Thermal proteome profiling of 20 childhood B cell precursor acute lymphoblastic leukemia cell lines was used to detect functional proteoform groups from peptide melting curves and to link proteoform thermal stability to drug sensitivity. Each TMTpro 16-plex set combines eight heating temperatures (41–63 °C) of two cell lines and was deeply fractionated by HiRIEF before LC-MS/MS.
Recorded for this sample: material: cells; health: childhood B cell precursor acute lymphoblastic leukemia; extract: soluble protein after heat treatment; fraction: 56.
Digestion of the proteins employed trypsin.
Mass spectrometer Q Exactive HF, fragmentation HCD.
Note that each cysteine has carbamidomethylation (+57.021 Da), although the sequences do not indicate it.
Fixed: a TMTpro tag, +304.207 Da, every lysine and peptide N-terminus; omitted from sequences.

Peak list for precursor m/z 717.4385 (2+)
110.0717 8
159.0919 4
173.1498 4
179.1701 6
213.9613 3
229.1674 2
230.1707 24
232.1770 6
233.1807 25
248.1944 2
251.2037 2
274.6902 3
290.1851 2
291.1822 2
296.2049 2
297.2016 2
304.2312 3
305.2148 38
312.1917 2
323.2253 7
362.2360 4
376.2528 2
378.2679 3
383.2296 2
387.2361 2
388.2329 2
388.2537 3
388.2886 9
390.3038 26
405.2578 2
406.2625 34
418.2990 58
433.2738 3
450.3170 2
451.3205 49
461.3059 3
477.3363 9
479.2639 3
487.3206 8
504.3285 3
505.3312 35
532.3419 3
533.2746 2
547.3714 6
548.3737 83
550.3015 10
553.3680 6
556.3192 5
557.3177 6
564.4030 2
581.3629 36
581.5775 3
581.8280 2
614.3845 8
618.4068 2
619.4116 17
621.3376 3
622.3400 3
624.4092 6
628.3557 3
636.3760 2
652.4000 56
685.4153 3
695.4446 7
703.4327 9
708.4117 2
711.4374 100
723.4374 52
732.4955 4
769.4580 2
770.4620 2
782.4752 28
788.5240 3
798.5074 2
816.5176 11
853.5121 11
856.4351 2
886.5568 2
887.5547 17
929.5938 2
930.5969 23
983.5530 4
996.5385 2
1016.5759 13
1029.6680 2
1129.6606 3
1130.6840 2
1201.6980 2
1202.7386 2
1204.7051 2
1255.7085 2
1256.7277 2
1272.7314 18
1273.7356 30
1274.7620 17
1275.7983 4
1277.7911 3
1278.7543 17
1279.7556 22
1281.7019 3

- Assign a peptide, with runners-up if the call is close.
    LYAAPYK (prob. 99%)

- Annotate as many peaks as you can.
  711.44 y3; 418.30 b1; 652.40 b3; 723.44 b4; 451.32 y1; 305.21 tag ion; 581.36 b2; 782.48 y4; 390.30 a1; 1016.58 y6; 853.51 y5; 614.38 y2; 695.44 a4; 553.37 a2; 624.41 a3; 983.55 b6; 383.23 y4-NH3++

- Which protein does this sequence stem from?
  Glycolipid transfer protein (GLTP, Q9NZD2), residues 152 to 158.

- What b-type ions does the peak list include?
  b1, b2, b3, b4 and b6.